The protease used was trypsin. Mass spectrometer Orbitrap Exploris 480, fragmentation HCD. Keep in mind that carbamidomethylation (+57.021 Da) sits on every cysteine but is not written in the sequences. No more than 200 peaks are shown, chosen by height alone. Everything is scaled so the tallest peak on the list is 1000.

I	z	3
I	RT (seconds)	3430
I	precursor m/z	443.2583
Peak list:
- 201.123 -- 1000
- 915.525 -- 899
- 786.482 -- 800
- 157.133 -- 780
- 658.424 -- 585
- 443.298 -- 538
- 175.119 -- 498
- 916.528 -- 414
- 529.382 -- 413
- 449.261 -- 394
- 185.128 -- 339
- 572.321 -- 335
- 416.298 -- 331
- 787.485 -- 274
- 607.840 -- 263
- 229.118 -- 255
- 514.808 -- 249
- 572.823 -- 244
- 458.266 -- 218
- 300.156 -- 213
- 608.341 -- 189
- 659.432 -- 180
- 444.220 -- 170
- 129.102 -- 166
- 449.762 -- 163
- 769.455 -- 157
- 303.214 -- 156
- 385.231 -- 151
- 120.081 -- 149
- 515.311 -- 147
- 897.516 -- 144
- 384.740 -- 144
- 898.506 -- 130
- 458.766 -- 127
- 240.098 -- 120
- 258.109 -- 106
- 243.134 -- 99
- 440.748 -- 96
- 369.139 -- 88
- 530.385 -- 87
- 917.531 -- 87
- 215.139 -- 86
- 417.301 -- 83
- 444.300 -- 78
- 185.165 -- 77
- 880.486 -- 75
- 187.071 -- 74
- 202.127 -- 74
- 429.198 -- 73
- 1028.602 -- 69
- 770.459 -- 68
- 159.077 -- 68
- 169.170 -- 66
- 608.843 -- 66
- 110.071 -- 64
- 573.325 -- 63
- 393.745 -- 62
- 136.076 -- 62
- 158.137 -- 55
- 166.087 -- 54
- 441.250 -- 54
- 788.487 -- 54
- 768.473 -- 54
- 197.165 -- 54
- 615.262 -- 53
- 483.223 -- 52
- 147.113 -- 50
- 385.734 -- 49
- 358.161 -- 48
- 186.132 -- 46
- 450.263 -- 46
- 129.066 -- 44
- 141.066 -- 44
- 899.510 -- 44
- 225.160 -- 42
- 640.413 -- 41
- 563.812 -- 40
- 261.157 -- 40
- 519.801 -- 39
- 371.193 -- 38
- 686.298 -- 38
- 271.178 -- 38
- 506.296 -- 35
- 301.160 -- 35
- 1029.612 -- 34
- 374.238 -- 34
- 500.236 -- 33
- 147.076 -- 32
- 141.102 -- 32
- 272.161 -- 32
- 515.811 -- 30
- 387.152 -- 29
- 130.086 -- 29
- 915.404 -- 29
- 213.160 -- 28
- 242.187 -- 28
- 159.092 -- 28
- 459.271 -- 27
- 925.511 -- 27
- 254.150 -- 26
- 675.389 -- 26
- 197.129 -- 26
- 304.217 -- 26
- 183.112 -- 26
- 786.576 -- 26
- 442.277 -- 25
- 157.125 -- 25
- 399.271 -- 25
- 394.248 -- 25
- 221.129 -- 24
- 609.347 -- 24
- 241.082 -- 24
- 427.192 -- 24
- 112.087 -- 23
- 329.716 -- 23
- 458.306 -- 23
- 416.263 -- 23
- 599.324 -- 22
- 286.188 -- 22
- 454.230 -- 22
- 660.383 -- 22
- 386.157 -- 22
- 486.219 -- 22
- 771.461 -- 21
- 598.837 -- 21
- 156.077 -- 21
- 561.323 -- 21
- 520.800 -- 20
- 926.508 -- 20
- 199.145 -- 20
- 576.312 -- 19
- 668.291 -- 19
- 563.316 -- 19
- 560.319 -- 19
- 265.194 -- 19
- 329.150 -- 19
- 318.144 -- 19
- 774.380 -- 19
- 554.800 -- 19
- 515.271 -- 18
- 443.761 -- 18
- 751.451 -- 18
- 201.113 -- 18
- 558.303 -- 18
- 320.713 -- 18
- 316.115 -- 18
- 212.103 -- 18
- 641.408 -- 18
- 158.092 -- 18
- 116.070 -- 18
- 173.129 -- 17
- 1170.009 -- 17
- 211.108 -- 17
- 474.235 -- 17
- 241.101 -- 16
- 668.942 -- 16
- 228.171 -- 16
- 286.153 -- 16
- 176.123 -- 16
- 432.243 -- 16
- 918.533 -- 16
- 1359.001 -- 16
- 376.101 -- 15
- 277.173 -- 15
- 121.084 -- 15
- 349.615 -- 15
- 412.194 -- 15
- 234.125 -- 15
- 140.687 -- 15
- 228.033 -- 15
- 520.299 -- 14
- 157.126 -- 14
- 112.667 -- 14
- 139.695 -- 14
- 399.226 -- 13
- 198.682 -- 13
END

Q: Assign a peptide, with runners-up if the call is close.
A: LADIEQEILKR
How sure: very high, 99%
Not ruled out: nothing close

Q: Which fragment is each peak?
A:
mz,ion
201.123,internal-DI-CO
915.525,y7
786.482,y6
157.133,a2
658.424,y5
175.119,y1
916.528,y7 isotope
529.382,y4
449.261,y7-H2O++
185.128,b2
572.321,y9++
416.298,y3
787.485,y6 isotope
607.840,y10++
229.118,internal-DI
514.808,y8++
572.823,y9++ isotope
458.266,y7++
300.156,b3
608.341,y10++ isotope
659.432,y5 isotope
449.762,y7-H2O++ isotope
769.455,y6-NH3
303.214,y2
385.231,y6-NH3++
515.311,y8++ isotope
897.516,y7-H2O
384.740,y6-H2O++
898.506,y7-NH3
458.766,y7++ isotope
240.098,internal-EQ-H2O
258.109,internal-EQ
243.134,internal-IE
369.139,internal-EQE-H2O
530.385,y4 isotope
917.531,y7 2nd isotope
215.139,internal-IE-CO
417.301,y3 isotope
187.071,internal-AD
202.127,internal-DI-CO isotope
429.198,internal-ADIE
1028.602,y8
770.459,y6-NH3 isotope
159.077,internal-AD-CO
608.843,y10++ 2nd isotope
573.325,y9++ 2nd isotope
393.745,y6++
158.137,a2 isotope
788.487,y6 2nd isotope
768.473,y6-H2O
385.734,y6-NH3++ isotope
358.161,internal-DIE
186.132,b2 isotope
450.263,y7-H2O++ 2nd isotope
899.510,y7-NH3 isotope
640.413,y5-H2O
563.812,y9-NH3++
371.193,internal-IEQ
506.296,y8-NH3++
301.160,b3 isotope
1029.612,y8 isotope
500.236,internal-IEQE
272.161,a3
515.811,y8++ 2nd isotope
387.152,internal-EQE
242.187,internal-LK
459.271,y7++ 2nd isotope
304.217,y2 isotope
399.271,y3-NH3
394.248,y6++ isotope
609.347,y10++ 3rd isotope
112.087,Imm-R-NH3
329.716,y5++
599.324,y10-NH3++
286.188,y2-NH3
486.219,internal-DIEQ
771.461,y6-NH3 2nd isotope
598.837,y10-H2O++
563.316,y9-H2O++
265.194,y4++
320.713,y5-H2O++
158.092,y1-NH3
241.101,internal-EQ-H2O isotope
176.123,y1 isotope
918.533,y7 3rd isotope